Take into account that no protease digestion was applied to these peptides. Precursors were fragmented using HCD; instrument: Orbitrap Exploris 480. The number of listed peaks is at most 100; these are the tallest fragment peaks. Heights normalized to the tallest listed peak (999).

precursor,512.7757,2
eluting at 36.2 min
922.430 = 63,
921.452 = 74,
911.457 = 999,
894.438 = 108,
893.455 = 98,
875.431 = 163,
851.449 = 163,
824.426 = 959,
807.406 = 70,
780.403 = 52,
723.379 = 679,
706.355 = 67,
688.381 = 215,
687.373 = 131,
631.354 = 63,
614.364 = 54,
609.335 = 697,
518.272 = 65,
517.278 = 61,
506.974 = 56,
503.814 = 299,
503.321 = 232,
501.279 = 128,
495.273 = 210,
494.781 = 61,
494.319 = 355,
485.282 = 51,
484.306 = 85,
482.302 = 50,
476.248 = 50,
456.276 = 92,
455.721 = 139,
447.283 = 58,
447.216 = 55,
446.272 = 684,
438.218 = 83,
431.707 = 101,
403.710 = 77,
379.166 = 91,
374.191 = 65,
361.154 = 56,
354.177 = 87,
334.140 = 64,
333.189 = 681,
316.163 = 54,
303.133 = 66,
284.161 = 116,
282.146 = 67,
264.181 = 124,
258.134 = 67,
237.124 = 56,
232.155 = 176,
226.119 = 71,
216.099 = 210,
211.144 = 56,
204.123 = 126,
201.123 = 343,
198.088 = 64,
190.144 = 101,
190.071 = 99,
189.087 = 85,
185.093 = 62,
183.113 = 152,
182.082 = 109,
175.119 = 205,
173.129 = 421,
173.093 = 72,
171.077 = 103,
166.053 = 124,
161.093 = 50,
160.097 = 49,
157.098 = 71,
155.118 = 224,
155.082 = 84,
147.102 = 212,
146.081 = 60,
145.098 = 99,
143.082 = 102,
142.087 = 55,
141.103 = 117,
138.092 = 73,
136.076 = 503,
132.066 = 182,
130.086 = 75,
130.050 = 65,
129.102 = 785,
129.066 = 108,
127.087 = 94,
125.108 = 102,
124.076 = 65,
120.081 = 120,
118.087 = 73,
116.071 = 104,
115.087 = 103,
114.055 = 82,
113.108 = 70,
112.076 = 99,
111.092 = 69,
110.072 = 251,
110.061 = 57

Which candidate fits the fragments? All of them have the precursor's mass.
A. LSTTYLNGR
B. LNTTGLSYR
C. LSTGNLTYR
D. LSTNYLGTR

D
Compare the matched b and y ions: 5 for A, 3 for B, 6 for C and 8 for D.

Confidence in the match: 99%
Labelled peaks:
- immonium Y, 136.08
- int. ST-CO, 161.09
- int. ST-H2O, 171.08
- a2, 173.13
- y1, 175.12
- b2-H2O, 183.11
- int. ST, 189.09
- int. TN-H2O, 198.09
- b2, 201.12
- int. TN, 216.10
- b3-H2O, 284.16
- y3-NH3, 316.16
- y3, 333.19
- y7-H2O++, 403.71
- y4, 446.27
- y5, 609.34
- y6-NH3, 706.36
- y6, 723.38
- y7-NH3, 807.41
- y7, 824.43
- y8-H2O, 893.46
- y8-NH3, 894.44
- y8, 911.46